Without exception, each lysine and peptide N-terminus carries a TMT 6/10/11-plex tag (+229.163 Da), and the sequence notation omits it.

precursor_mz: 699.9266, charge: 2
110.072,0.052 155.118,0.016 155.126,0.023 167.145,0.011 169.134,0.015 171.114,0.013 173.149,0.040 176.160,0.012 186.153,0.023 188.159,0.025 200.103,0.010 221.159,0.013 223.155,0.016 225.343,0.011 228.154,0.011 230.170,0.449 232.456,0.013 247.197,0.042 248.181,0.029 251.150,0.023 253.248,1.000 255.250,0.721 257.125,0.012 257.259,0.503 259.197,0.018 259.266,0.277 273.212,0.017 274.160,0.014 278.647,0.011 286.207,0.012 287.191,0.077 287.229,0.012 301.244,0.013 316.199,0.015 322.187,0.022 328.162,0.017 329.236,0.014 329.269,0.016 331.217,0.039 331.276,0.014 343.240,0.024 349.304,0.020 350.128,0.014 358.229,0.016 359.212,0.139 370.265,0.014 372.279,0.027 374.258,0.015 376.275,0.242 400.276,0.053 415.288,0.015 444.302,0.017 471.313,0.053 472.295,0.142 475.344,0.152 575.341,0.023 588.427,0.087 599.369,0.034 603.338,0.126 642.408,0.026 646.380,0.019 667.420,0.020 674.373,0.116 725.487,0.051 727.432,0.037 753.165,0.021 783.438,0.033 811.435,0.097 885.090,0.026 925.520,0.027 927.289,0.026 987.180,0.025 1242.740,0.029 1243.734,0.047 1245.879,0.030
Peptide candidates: {"ELMAHLVK": 0.90}
Modified residues: only the fixed ones
Molecular formula: C58[13C]8H113N13[15N]2O15S
Monoisotopic mass: 1397.8470 Da
Mass error: -6.0 ppm
Explained intensity: 33%
Order not fixed by the main ion series: none
Peak identities:
  110.072 imm. H
  230.170 whole tag
  322.187 internal AHL
  331.217 a1
  359.212 b1
  376.275 y1
  444.302 a2
  472.295 b2
  475.344 y2
  575.341 a3
  588.427 y3
  603.338 b3
  646.380 a4
  674.373 b4
  725.487 y4
  783.438 a5
  811.435 b5

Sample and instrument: This sample is of Lathyrus oleraceus subsp. oleraceus origin. Conditions of this sample: material: seed protein isolate. Enzyme used for proteolysis: trypsin. Instrument = Q Exactive.